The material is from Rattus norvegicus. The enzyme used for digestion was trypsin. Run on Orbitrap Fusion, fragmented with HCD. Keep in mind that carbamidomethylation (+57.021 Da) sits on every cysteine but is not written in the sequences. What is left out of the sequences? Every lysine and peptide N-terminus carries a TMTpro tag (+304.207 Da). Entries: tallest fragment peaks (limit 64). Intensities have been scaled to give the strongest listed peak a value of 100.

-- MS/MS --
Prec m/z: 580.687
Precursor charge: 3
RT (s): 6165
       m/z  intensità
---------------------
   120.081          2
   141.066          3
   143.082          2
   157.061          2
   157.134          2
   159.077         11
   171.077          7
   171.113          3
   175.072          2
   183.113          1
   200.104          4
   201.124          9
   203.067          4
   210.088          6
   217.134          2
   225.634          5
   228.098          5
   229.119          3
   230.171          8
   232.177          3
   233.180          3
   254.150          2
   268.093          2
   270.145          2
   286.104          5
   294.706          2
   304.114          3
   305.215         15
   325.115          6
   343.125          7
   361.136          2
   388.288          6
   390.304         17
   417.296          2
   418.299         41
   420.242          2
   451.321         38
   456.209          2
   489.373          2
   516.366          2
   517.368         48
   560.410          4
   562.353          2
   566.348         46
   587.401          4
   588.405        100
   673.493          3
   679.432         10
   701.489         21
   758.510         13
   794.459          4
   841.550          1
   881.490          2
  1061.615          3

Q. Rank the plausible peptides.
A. IVAIGTSDLDK
Probability: 0.99
Could also be: none in contention

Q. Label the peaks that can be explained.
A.
internal-GT-H2O: 141.066
internal-GT: 159.077
internal-VA: 171.113
internal-SD-CO: 175.072
internal-DL-CO: 201.124
internal-SD: 203.067
internal-DL: 229.119
internal-TSD-H2O: 286.104
internal-TSD: 304.114
tag ion: 305.215
internal-GTSD: 361.136
a1: 390.304
b1: 418.299
y1: 451.321
a2: 489.373
b2: 517.368
a3: 560.410
y2: 566.348
b3: 588.405
a4: 673.493
y3: 679.432
b4: 701.489
b5: 758.510
y4: 794.459
b6-H2O: 841.550
y5: 881.490
b8: 1061.615

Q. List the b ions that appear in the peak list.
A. b1, b2, b3, b4, b5 and b8.

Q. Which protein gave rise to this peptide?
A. Glutamate--cysteine ligase regulatory subunit (Gclm, P48508), residues 159 to 169.